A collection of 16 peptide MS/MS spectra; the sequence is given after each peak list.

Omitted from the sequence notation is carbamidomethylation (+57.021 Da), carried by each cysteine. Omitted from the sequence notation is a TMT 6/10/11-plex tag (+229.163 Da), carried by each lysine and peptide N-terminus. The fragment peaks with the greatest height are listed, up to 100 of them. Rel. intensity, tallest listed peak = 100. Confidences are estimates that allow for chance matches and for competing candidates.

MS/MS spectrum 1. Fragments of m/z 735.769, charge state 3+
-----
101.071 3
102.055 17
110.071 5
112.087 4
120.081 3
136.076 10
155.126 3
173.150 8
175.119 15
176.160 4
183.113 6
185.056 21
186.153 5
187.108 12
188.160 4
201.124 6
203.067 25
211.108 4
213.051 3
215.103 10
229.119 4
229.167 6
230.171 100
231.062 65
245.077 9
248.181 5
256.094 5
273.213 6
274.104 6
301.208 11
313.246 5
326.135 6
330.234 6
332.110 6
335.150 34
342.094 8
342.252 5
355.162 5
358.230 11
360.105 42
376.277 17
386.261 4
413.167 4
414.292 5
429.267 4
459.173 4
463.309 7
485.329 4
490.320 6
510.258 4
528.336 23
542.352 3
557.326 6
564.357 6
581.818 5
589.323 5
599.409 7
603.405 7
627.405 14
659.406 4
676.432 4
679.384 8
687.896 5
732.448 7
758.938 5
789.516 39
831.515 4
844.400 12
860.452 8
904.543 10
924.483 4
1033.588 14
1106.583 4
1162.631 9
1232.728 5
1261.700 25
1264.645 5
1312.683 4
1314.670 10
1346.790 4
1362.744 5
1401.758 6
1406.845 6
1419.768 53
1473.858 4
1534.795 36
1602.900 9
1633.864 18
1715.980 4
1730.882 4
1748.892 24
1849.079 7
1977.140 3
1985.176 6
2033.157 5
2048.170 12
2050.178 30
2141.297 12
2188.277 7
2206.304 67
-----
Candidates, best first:
1. QAQMSKELVELNK (prob. 90%)
Ions assigned:
y1 376.28
y2 490.32
y3 603.41
y4 732.45
y5 831.52
b1 358.23
b2 429.27
b3 557.33
b7 1261.70
b8^2+ 687.90
b9 1473.86
b10 1602.90
b11 1715.98
b8-NH3^2+ 679.38
a1 330.23
imm(Q) 101.07
imm(E) 102.06
tag ion 230.17

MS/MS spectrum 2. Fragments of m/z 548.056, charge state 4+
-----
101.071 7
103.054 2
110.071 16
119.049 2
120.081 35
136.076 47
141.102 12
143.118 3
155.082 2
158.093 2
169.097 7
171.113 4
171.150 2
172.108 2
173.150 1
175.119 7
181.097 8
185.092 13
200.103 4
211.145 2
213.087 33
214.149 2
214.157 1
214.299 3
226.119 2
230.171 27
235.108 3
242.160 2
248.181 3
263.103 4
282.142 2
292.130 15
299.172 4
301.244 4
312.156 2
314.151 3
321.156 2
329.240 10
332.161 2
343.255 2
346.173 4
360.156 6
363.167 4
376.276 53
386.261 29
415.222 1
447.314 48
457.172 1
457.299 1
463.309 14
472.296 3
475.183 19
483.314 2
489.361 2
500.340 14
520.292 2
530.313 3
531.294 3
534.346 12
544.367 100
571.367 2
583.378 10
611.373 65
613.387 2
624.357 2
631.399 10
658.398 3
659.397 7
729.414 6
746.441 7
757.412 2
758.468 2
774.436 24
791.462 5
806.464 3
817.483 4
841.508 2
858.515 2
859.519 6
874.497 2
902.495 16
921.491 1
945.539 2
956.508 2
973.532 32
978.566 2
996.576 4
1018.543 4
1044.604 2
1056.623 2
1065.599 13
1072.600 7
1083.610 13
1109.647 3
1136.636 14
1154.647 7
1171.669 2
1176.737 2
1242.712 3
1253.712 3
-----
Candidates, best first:
1. VGPQYQAVVPDFDPAK (prob. 99%)
Ions assigned:
y1 376.28
y2 447.31
y3 544.37
y4 659.40
y5 806.46
y6 921.49
y7 1018.54
b1 329.24
b2 386.26
b3 483.31
b4 611.37
b5 774.44
b6 902.50
b7 973.53
b8 1072.60
b9 1171.67
b5-NH3 757.41
b7-NH3 956.51
b9-NH3 1154.65
a1 301.24
a4 583.38
a5 746.44
a6 874.50
a7 945.54
a8 1044.60
int. PA-CO 141.10
int. AV-CO 143.12
int. GP 155.08
int. PA 169.10
int. AV 171.11
int. QA-CO 172.11
int. PD-CO 185.09
int. QA 200.10
int. PD 213.09
int. PQ 226.12
int. DF-CO 235.11
int. DF 263.10
int. QY 292.13
int. QAV 299.17
int. VPD 312.16
int. PDF 360.16
int. YQA 363.17
int. PDFD 475.18
imm(Q) 101.07
imm(F) 120.08
imm(Y) 136.08
tag ion 230.17

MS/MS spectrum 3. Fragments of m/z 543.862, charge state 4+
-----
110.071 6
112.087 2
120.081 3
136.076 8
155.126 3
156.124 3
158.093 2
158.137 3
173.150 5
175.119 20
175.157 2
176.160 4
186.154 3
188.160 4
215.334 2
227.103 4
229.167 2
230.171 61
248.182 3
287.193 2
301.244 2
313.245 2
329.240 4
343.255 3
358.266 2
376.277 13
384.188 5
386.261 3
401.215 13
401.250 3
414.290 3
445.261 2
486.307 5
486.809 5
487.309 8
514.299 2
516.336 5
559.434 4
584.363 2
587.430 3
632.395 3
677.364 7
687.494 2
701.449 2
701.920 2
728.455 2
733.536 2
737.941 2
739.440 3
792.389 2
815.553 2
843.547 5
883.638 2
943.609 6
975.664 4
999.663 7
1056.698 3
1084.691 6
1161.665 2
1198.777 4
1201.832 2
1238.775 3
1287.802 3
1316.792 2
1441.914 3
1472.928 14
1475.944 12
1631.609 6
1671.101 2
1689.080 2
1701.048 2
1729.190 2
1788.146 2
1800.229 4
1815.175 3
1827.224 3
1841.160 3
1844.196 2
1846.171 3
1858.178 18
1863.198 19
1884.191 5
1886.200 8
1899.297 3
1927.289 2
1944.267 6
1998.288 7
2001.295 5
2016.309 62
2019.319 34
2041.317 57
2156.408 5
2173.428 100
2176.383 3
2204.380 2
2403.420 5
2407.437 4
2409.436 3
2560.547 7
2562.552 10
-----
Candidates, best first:
1. KQQQILLEKK (prob. 90%)
Ions assigned:
y1 376.28
y2 733.54
y4 975.66
y6 1201.83
b1 587.43
b3 843.55
b4^2+ 486.31
b5 1084.69
y1-H2O 358.27
a1 559.43
a2 687.49
a3 815.55
a5 1056.70
tag ion 230.17
b4^2+ isotope 486.81

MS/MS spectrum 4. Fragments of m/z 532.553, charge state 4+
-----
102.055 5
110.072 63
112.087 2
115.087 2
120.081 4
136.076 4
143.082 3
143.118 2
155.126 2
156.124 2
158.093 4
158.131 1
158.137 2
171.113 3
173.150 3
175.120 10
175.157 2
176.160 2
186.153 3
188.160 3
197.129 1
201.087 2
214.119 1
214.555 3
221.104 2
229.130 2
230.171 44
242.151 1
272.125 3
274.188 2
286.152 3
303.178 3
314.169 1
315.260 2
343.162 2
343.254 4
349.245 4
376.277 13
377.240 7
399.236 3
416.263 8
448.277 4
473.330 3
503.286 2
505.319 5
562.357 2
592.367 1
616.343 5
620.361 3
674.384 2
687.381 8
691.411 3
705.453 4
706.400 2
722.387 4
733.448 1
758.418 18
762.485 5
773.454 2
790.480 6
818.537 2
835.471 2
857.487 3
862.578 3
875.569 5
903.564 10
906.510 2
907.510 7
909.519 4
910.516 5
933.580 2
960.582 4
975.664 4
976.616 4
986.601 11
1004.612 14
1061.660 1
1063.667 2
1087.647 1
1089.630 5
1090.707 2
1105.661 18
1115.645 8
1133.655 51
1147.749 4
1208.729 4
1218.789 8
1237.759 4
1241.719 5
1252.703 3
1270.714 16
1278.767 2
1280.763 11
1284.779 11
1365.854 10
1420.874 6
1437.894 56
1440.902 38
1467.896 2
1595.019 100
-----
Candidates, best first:
1. RFGTVLTEHVAAAELGAR (prob. 98%)
Ions assigned:
y1 175.12
y3 303.18
y4 416.26
y6 616.34
y7 687.38
y8 758.42
y9 857.49
b4 691.41
b5 790.48
b6 903.56
b7 1004.61
b8 1133.66
b9 1270.71
y1-NH3 158.09
y2-NH3 229.13
y3-NH3 286.15
y4-NH3 399.24
b4-NH3 674.38
b5-NH3 773.45
b7-H2O 986.60
b8-H2O 1115.65
b9-H2O 1252.70
a5 762.49
a6 875.57
a7 976.62
a8 1105.66
int. AAA 214.12
int. VAA 242.15
int. AAE 272.13
int. AAAE 343.16
imm(E) 102.06
imm(H) 110.07
imm(R-NH3) 112.09
imm(F) 120.08
tag ion 230.17

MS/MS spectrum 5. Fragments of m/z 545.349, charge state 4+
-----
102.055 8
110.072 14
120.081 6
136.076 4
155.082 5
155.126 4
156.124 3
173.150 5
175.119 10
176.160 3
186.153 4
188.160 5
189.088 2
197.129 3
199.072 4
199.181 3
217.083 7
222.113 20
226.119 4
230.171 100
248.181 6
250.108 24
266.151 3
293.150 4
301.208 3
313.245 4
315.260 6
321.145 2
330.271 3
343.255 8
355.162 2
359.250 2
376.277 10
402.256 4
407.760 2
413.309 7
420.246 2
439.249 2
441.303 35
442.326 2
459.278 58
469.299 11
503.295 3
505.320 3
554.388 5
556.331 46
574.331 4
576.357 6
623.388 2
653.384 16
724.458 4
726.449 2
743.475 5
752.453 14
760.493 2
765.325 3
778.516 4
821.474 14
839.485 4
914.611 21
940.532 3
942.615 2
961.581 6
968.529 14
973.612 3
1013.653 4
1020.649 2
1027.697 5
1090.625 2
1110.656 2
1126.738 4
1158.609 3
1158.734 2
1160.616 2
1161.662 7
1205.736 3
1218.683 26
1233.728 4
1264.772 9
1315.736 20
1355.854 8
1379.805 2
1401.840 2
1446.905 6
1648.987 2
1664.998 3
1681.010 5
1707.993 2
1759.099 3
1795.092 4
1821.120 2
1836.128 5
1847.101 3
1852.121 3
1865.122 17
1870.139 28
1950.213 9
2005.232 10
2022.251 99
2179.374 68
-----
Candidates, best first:
1. IVKDLMSKAEK (prob. 90%)
Ions assigned:
y1 376.28
y2 505.32
y3 576.36
y5 1020.65
y7 1264.77
y8 1379.81
y10 1836.13
b1 343.26
b2 442.33
b4 914.61
b5 1027.70
b6 1158.73
b7^2+ 623.39
y1-NH3 359.25
a1 315.26
imm(E) 102.06
tag ion 230.17

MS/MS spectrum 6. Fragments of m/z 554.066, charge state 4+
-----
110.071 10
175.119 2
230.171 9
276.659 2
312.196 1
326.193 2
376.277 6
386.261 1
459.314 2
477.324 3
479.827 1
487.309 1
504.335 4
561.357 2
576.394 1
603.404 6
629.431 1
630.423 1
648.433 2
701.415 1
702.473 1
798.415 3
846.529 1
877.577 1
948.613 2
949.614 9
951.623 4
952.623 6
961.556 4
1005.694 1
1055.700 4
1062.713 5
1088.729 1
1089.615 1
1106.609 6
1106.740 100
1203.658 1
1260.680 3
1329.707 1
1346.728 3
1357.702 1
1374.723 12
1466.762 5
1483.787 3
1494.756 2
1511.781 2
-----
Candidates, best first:
1. CVKDQNGNHVVQK (prob. 99%)
Ions assigned:
y1 376.28
y2 504.34
y3 603.40
y4 702.47
b3 846.53
b4 961.56
b5 1089.62
b6 1203.66
b7 1260.68
b8 1374.72
b9 1511.78
y2-NH3 487.31
b8-NH3 1357.70
b9-NH3 1494.76
a8 1346.73
a9 1483.79
imm(H) 110.07
tag ion 230.17

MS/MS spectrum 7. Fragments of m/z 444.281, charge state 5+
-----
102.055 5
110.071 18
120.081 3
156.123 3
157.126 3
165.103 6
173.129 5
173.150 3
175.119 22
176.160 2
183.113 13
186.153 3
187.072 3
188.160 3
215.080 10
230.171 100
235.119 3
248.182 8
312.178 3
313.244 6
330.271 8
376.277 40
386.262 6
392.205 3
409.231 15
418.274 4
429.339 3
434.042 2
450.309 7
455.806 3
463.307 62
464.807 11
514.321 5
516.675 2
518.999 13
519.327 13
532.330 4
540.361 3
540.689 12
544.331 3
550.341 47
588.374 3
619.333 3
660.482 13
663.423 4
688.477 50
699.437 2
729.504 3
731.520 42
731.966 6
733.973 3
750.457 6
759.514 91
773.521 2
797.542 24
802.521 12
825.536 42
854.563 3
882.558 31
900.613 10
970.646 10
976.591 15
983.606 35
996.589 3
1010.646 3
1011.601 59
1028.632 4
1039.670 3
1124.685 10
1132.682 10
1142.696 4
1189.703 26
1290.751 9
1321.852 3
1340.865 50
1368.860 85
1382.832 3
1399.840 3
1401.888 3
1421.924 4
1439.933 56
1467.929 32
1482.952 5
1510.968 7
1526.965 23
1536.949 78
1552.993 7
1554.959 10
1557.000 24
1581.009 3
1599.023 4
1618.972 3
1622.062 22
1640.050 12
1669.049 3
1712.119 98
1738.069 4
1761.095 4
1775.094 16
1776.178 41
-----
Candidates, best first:
1. TKHGEKVSLSSK (prob. 99%)
Ions assigned:
y1 376.28
y2 463.31
y3 550.34
y4 663.42
y5 750.46
b2 688.48
b3 825.54
b4 882.56
b5 1011.60
b6 1368.86
b7 1467.93
b8 1554.96
y3-H2O 532.33
b8-H2O 1536.95
a2 660.48
a3 797.54
a4 854.56
a5 983.61
a6 1340.87
a7 1439.93
a8 1526.97
int. GEK 544.33
imm(E) 102.06
imm(H) 110.07
tag ion 230.17

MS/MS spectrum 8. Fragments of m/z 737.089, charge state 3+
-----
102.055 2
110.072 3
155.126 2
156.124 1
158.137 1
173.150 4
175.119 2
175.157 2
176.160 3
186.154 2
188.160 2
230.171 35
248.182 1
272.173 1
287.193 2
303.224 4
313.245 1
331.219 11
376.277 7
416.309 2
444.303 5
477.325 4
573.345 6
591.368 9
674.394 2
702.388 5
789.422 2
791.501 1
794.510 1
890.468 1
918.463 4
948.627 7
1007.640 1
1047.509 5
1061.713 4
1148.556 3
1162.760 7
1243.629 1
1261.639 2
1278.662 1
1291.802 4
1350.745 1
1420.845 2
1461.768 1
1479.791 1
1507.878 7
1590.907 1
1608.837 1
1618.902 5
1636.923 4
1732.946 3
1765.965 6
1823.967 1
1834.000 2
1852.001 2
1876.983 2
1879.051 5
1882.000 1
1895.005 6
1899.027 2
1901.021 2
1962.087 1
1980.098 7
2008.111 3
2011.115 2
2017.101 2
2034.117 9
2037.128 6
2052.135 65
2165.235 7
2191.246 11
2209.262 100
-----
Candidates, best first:
1. TIEESEETLKNTK (prob. 99%)
Ions assigned:
y1 376.28
y2 477.33
y3 591.37
y4 948.63
y5 1061.71
y6 1162.76
y7 1291.80
y8 1420.85
y9 1507.88
y10 1636.92
y11 1765.97
y12 1879.05
b1 331.22
b2 444.30
b3 573.35
b4 702.39
b5 789.42
b6 918.46
b7 1047.51
b8 1148.56
b9 1261.64
b10 1618.90
b11 1732.95
b12 1834.00
b9-H2O 1243.63
a1 303.22
a2 416.31
a4 674.39
a6 890.47
a10 1590.91
prec 2209.26
imm(E) 102.06
tag ion 230.17

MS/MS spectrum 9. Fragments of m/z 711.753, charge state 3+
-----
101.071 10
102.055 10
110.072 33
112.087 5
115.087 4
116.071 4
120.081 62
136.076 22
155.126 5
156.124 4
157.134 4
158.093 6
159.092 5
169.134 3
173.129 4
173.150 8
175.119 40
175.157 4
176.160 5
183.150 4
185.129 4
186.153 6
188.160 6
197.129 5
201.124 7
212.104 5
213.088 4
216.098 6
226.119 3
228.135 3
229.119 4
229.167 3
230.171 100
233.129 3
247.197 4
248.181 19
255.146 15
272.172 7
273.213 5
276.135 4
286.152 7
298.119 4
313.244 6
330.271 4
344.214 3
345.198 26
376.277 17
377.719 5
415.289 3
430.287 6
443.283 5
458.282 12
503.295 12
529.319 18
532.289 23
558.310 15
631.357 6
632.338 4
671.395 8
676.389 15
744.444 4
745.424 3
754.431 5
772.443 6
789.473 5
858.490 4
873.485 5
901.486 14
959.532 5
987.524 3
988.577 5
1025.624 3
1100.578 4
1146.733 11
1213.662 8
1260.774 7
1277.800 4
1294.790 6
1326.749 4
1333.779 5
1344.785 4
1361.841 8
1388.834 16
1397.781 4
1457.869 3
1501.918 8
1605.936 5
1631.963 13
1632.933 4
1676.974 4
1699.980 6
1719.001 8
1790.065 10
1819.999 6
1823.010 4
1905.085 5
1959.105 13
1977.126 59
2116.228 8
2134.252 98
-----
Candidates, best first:
1. DLAFLKNQLESLQR (prob. 99%)
Ions assigned:
y1 175.12
y4 503.30
y5 632.34
y6 745.42
y7 873.49
y8 987.52
y9 1344.79
y10 1457.87
b1 345.20
b2 458.28
b3 529.32
b4 676.39
b5 789.47
b6 1146.73
b7 1260.77
b8 1388.83
b9 1501.92
y1-NH3 158.09
y2-NH3 286.15
b11-H2O 1699.98
a2 430.29
imm(Q) 101.07
imm(E) 102.06
imm(R-NH3) 112.09
imm(F) 120.08
tag ion 230.17

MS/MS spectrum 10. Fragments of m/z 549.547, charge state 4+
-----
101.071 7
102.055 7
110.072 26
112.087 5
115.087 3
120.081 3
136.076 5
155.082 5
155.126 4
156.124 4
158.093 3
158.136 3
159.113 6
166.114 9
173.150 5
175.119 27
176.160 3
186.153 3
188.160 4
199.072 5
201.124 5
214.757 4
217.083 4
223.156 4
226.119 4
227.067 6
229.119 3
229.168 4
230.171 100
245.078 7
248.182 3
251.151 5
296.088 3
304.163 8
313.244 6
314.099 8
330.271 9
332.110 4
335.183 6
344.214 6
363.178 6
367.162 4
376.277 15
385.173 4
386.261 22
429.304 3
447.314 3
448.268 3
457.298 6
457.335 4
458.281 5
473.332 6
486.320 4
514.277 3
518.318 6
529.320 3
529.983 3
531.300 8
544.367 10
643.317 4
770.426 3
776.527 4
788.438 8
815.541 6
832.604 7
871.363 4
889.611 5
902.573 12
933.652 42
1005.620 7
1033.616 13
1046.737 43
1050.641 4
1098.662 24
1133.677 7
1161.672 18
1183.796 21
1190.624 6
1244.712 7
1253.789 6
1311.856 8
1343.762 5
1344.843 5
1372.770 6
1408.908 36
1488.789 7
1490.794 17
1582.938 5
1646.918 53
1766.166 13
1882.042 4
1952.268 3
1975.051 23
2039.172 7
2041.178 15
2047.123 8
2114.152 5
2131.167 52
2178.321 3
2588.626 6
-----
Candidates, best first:
1. VKESMQM(ox)QVEAERR (prob. 90%)
Ions assigned:
y1 175.12
y2^2+ 166.11
y4 531.30
b3 815.54
b4 902.57
b5 1033.62
b6 1161.67
y1-NH3 158.09
y4-NH3 514.28
y5-NH3 643.32
b7-CH4SO 1244.71
b8-CH4SO 1372.77
a5 1005.62
a6 1133.68
imm(Q) 101.07
imm(E) 102.06
imm(R-NH3) 112.09
tag ion 230.17

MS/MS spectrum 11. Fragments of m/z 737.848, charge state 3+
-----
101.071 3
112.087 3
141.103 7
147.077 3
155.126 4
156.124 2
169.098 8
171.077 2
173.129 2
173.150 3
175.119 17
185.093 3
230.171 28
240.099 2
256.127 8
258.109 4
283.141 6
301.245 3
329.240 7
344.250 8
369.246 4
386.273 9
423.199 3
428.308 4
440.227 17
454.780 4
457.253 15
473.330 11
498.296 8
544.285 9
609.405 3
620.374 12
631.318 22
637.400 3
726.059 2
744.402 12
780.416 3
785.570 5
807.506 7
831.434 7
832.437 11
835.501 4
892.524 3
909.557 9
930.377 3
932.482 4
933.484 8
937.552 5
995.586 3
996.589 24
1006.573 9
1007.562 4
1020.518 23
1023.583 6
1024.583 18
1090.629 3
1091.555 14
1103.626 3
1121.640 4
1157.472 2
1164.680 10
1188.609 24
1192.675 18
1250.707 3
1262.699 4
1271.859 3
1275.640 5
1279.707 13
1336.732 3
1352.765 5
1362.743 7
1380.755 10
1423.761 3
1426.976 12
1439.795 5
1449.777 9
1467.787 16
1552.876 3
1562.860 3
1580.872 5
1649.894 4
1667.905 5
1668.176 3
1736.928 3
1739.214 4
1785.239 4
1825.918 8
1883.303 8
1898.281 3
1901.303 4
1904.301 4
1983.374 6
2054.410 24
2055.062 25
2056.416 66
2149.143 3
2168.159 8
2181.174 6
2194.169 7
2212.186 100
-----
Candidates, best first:
1. VVKPKKAAPK (prob. 90%)
Ions assigned:
y2 473.33
y7 1426.98
y9 1883.30
b1 329.24
b2 428.31
b3 785.57
b7 1668.18
b8 1739.21
a1 301.25
tag ion 230.17

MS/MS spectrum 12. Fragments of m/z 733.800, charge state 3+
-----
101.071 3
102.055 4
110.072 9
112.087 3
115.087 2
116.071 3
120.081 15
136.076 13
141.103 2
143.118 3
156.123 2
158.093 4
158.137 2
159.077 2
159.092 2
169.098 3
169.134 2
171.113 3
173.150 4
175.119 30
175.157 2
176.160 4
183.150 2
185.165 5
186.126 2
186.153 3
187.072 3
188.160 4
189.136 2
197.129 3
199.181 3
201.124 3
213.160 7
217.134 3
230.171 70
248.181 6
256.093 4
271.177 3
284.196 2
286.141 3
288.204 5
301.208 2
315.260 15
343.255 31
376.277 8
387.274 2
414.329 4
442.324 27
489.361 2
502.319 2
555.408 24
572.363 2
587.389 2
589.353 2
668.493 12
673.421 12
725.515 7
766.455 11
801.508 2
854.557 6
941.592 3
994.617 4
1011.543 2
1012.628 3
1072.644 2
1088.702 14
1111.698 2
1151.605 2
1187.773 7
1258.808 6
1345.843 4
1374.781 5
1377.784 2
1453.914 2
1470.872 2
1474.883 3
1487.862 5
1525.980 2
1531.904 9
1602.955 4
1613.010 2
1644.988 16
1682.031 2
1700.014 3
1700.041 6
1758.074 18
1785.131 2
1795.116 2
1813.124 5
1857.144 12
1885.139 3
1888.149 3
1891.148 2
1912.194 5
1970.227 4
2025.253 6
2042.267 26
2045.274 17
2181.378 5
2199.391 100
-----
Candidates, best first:
1. LVLLGESAVGKSSLVLR (prob. 99%)
Ions assigned:
y1 175.12
y2 288.20
y3 387.27
y5 587.39
y8 1088.70
y9 1187.77
y10 1258.81
y11 1345.84
y11^2+ 673.42
y12 1474.88
y13 1531.90
y13^2+ 766.46
y14 1644.99
y15 1758.07
y16 1857.14
b1 343.26
b2 442.32
b3 555.41
b4 668.49
b5 725.52
b6 854.56
b7 941.59
b8 1012.63
b9 1111.70
b11 1525.98
b12 1613.01
b13 1700.04
b14 1813.12
b15 1912.19
y1-NH3 158.09
y2-NH3 271.18
b8-H2O 994.62
b13-H2O 1682.03
b14-H2O 1795.12
a1 315.26
a2 414.33
a14 1785.13
prec 2199.39
int. LG-CO 143.12
int. SA 159.08
int. LG 171.11
int. VL-CO 185.17
int. GE 187.07
int. SL 201.12
int. VL 213.16
int. LLG 284.20
int. GKS 502.32
int. GKSS 589.35
imm(E) 102.06
imm(R-NH3) 112.09
tag ion 230.17

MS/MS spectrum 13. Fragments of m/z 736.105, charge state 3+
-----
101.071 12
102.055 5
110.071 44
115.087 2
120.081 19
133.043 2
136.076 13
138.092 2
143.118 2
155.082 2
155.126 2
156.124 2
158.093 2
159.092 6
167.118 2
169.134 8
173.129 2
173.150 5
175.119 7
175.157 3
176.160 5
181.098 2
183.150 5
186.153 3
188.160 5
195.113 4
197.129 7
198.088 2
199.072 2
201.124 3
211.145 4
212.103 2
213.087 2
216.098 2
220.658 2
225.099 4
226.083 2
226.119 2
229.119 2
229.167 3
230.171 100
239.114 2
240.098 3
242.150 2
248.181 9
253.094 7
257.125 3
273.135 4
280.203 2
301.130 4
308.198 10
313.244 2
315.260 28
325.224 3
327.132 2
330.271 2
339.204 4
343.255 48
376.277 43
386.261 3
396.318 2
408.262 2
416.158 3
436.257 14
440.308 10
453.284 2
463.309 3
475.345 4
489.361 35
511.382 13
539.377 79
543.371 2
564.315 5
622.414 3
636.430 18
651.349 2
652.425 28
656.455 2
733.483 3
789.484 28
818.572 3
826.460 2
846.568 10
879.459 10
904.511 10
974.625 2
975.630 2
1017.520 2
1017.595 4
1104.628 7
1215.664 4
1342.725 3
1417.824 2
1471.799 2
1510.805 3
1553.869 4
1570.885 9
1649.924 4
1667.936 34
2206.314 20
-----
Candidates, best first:
1. LPVPPLQQSLDHYLK (prob. 99%)
Ions assigned:
y1 376.28
y2 489.36
y3 652.43
y4 789.48
y5 904.51
y6 1017.60
y7 1104.63
y11 1570.89
y12 1667.94
b1 343.26
b2 440.31
b3 539.38
b4 636.43
b5 733.48
b6 846.57
b7 974.63
b11 1417.82
y8-NH3 1215.66
y9-H2O 1342.73
y11-NH3 1553.87
y12-H2O 1649.92
a1 315.26
a3 511.38
a6 818.57
prec 2206.31
int. PP-CO 167.12
int. PV-CO 169.13
int. SL-CO 173.13
int. PL-CO 183.15
int. PP 195.11
int. PV 197.13
int. QS-H2O 198.09
int. SL 201.12
int. PL 211.15
int. QS 216.10
int. DH-CO 225.10
int. LD 229.12
int. LQ 242.15
int. DH 253.09
int. QQ 257.13
int. HY-CO 273.14
int. HY 301.13
int. PPL 308.20
int. PLQ 339.20
int. DHY 416.16
int. PPLQ 436.26
int. PPLQQ 564.32
int. PPLQQS 651.35
imm(Q) 101.07
imm(H) 110.07
imm(Y) 136.08
tag ion 230.17

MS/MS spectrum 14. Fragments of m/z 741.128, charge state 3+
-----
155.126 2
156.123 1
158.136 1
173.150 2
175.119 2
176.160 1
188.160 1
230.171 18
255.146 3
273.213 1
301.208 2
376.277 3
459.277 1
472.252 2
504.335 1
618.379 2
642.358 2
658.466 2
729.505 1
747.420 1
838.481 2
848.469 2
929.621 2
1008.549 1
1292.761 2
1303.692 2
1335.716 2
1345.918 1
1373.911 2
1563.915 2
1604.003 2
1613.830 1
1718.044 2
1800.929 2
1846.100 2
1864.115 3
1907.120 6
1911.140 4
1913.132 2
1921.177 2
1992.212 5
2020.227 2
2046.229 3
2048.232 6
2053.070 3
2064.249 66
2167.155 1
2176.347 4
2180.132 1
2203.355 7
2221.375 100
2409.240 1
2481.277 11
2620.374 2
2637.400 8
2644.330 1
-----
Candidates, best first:
1. AKATVSKTENQK (prob. 90%)
Ions assigned:
y1 376.28
y2 504.34
y3 618.38
y4 747.42
y5 848.47
y7 1292.76
y10 1563.92
y11 1921.18
b1 301.21
b2 658.47
b3 729.51
b5 929.62
b7 1373.91
b9 1604.00
b10 1718.04
b11 1846.10
a1 273.21
a7 1345.92
prec 2221.38
tag ion 230.17

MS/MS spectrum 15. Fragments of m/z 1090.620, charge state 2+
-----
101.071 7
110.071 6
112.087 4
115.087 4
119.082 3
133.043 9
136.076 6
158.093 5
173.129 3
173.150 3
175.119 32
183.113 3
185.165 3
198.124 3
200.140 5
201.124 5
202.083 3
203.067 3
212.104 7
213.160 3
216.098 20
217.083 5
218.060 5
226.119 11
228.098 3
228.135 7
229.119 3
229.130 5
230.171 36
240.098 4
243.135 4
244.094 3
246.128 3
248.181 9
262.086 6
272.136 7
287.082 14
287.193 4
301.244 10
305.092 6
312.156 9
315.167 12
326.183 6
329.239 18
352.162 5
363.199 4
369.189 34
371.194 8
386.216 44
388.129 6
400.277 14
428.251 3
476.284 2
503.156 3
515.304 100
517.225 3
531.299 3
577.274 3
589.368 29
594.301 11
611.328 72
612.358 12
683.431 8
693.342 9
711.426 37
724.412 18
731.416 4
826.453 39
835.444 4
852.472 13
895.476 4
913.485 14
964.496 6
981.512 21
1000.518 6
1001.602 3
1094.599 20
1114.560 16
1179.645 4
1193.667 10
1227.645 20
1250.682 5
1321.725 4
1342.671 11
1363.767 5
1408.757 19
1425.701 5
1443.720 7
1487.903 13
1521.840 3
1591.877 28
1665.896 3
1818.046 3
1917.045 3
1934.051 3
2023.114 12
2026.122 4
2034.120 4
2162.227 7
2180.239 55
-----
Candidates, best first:
1. GFGSDKEAILDIITSR (prob. 90%)
Ions assigned:
y1 175.12
y3 363.20
y4 476.28
y5 589.37
y9 1001.60
y11 1487.90
b1 287.19
b5 693.34
b7 1179.65
b8 1250.68
b9 1363.77
b11 1591.88
b13 1818.05
y1-NH3 158.09
prec 2180.24
imm(R-NH3) 112.09
tag ion 230.17

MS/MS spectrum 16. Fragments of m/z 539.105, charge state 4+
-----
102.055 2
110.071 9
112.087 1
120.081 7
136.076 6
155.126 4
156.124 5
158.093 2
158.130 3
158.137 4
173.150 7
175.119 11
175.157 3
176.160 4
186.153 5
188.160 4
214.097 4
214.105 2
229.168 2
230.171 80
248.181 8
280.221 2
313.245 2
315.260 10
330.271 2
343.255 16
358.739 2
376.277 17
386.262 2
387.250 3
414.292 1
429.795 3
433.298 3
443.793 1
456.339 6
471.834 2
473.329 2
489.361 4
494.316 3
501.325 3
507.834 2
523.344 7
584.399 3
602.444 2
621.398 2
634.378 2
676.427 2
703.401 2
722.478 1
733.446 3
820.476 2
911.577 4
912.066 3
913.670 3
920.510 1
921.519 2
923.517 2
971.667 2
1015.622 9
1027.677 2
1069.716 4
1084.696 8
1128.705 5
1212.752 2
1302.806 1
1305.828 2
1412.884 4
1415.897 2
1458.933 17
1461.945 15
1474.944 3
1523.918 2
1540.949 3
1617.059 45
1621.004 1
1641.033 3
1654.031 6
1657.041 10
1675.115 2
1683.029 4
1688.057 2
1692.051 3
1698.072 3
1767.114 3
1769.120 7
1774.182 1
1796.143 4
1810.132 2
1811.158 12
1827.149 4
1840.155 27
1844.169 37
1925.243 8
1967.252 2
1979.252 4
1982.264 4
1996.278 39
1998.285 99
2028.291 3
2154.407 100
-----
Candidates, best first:
1. ILQKQGFKFK (prob. 90%)
Ions assigned:
y1 376.28
y2 523.34
y4 1027.68
y5 1084.70
y6 1212.75
y8 1698.07
y9 1811.16
b1 343.26
b2 456.34
b3 584.40
b5 1069.72
a1 315.26
imm(F) 120.08
tag ion 230.17

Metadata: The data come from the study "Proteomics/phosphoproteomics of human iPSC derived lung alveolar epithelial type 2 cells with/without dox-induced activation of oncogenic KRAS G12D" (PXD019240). The specimen is from Homo sapiens. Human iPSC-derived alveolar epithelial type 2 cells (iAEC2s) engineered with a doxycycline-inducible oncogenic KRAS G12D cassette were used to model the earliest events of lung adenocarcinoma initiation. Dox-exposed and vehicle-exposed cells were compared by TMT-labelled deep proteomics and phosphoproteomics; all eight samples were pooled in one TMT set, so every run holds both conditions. The protease used was trypsin. The experiment used Q Exactive HF-X as its mass spectrometer. Charge deconvolution was applied to those fragments whose charge was readable.